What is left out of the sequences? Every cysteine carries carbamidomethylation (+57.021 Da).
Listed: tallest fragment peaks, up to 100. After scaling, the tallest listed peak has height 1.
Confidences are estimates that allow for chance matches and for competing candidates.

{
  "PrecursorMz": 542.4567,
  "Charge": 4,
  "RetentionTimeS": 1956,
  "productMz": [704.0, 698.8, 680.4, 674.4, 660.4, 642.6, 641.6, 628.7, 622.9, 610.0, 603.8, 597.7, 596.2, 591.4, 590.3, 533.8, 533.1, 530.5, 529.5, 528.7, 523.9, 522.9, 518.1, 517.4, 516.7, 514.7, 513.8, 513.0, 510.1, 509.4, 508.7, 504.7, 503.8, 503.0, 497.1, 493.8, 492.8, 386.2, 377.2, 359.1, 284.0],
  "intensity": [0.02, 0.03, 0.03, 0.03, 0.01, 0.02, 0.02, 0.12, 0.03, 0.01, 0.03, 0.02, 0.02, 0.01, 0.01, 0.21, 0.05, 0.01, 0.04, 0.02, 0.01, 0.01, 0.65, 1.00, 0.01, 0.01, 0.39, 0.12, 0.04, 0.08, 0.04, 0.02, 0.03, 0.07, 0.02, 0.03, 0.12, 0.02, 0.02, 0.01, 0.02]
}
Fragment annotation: y2 = 284.0, b9^2 = 492.8, precursor-H3PO4^4 = 518.1, b16^3 = 628.7, b12^2 = 698.8
Hits:
1. KDDSHSAEDS[Phospho]EDEKDDHK (0.35)
2. KDDS[Phospho]HSAEDSEDEKDDHK (0.30)
3. KDDSHS[Phospho]AEDSEDEKDDHK (0.30)
The doubt is over which residue is modified.
Protein match: Nuclear ubiquitous casein and cyclin-dependent kinase substrate 1 (Nucks1, Q80XU3)
Residues: 70-87

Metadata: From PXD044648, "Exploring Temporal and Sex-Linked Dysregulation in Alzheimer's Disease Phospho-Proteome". organism=Mus musculus. The sample: material: hippocampus; time: 9 months of age; extract: TiO2-enriched phosphopeptides. Digested with trypsin. Fragmentation by CID; spectra measured on LTQ Orbitrap Elite. Fragment m/z values are accurate only to about 0.5.